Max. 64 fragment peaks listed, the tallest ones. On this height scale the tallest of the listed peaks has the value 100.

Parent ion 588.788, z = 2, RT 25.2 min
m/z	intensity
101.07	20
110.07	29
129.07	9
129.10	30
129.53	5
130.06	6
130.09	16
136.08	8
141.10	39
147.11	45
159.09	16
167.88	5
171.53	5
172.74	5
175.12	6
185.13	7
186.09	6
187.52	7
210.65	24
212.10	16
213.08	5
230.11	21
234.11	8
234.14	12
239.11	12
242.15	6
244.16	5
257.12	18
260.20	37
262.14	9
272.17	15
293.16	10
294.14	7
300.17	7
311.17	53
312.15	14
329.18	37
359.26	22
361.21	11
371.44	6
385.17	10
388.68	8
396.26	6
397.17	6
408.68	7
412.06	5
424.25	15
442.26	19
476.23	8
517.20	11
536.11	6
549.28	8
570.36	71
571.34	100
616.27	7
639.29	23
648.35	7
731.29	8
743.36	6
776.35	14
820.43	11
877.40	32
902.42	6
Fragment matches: {"110.07": "Imm-H", "129.10": "y1-H2O", "130.09": "y1-NH3", "136.08": "Imm-Y", "147.11": "y1", "159.09": "Imm-W", "262.14": "y2", "272.17": "a2", "300.17": "b2", "361.21": "y3", "388.68": "y6^2", "476.23": "y4", "517.20": "int(THYD)", "639.29": "y5", "776.35": "y6", "877.40": "y7"}
Match: IWTHYDVDK [0.99]
Modified residues: none
Elemental formula: C55H77N13O16
Intensity explained: 28%
Bond coverage: 7 of 8
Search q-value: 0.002
From protein: Calbindin-32-like isoform X1 (LOC116306424, A0A6P8J2P9)
Measured neutral mass: 1175.561 Da
Order not shown by the fragments: I1-W2
Probable second peptide in the scan: AGQVTAVSLDSK, charge 2, m/z 588.32; its peaks: b2 129.07, y2 234.14, b3 257.12, y5 549.28, y6 648.35, y8 820.43

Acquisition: The sample was sourced from Actinia fragacea. Recorded for this sample: extract: SDT buffer protein extract, trypsin digest. The digestion used trypsin. Recorded on Q Exactive HF.